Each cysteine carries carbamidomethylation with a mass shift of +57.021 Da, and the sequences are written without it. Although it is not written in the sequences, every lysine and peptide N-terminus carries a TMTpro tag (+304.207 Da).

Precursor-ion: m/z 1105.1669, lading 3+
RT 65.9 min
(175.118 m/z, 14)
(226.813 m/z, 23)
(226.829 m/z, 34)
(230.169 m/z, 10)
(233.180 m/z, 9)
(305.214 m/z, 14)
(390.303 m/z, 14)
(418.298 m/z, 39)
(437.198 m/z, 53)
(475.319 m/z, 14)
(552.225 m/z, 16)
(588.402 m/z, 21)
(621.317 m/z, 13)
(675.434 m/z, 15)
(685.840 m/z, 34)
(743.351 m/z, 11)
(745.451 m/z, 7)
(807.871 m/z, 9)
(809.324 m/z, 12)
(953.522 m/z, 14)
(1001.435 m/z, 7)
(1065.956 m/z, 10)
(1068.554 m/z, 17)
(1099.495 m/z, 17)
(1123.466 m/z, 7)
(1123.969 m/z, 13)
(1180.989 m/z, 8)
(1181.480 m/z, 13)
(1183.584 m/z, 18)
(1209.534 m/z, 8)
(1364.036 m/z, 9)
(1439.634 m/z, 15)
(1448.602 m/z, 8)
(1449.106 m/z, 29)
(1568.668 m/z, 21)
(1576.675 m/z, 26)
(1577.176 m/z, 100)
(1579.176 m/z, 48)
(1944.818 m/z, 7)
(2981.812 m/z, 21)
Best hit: LGLSYDDDEEEEEDEKQEDMMR (99%)
Modifications: only the fixed ones; Formula: C124[13C]14H215N29[15N]4O56S2; Precursor error: +0.2 ppm; Share of listed intensity explained: 53%
Ion assignments: 175.118 y1+, 437.198 y3+, 552.225 y4+, 809.324 y6+, 621.317 y7++, 685.840 y8++, 743.351 y9++, 807.871 y10++, 1001.435 y13++, 1065.956 y14++, 1123.466 y15++, 1180.989 y16++, 1448.602 y21++, 418.298 b1+, 475.319 b2+, 588.402 b3+, 675.434 b4+, 953.522 b6+, 1068.554 b7+, 1183.584 b8+, 390.303 a1+, 1099.495 prec-NH3+++, 305.214 tag ion, 1123.969 y15++ isotope, 1181.480 y16++ isotope

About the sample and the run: The digesting enzyme was trypsin. Spectra were acquired on Orbitrap Fusion Lumos.